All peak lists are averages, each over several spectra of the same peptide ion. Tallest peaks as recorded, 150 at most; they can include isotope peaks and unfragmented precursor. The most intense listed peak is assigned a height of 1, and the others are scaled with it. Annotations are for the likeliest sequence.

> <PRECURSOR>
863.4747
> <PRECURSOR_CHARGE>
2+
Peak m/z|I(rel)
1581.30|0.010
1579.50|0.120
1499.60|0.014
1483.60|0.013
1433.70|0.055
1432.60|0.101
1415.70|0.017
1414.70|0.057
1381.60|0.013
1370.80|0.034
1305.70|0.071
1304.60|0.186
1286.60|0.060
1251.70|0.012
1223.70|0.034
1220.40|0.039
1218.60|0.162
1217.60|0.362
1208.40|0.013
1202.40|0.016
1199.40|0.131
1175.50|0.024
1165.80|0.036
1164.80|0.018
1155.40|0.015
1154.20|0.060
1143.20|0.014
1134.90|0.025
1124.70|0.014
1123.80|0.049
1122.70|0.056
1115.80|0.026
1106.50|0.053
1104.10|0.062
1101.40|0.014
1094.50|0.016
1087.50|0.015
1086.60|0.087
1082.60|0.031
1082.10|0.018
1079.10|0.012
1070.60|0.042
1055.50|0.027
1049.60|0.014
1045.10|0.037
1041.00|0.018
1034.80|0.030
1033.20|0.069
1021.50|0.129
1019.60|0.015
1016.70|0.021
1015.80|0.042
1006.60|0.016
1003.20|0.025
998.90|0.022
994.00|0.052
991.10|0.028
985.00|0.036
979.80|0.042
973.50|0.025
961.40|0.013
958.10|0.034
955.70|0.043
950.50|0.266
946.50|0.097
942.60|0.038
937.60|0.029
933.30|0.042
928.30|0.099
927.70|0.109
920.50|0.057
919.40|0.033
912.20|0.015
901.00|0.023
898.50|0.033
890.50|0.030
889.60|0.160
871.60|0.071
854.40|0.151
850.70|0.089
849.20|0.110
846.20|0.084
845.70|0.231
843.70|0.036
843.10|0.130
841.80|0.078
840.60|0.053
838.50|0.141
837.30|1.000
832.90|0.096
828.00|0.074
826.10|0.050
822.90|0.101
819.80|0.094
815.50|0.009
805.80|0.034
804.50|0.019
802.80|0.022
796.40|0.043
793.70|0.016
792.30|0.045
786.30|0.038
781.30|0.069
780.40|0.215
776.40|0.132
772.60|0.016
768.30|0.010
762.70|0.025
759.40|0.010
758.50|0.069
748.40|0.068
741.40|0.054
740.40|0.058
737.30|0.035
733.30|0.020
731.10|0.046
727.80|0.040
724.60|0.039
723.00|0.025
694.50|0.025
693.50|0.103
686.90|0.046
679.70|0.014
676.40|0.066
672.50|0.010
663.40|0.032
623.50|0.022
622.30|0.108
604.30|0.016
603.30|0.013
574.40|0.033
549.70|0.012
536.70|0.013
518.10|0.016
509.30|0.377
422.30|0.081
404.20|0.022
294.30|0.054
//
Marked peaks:
y2 294.30
y3 422.30
y4 509.30
y5 622.30
y6 693.50
y7 780.40
y8 837.30
y9 950.50
y10 1021.50
y11 1122.70
y12 1223.70
y13 1370.80
b7 776.40
b8 889.60
b9 946.50
b12 1217.60
b13 1304.60
b14 1432.60
y3-H2O 404.20
y6-NH3 676.40
b7-H2O 758.50
b8-H2O 871.60
b9-H2O 928.30
b11-H2O 1086.60
b13-H2O 1286.60
b14-H2O 1414.70
a7 748.40
p-H2O(2+) 854.40
y6 13C 694.50
b7-H2O 13C 759.40
y7 13C 781.30
b8 13C 890.50
b11-H2O 13C 1087.50
y11 13C 1123.80
b12 13C 1218.60
b13 13C 1305.70
b14 13C 1433.70
Best candidate: IIEFTTAIGSAISQFK
Chance of being right: 0.99
Alternatives: none
Mods: none | Bond coverage: 12 of 15

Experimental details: The biological material was derived from Schizosaccharomyces pombe. How were the ions fragmented? By CID. The fragment scans are low resolution (about ±0.5 m/z).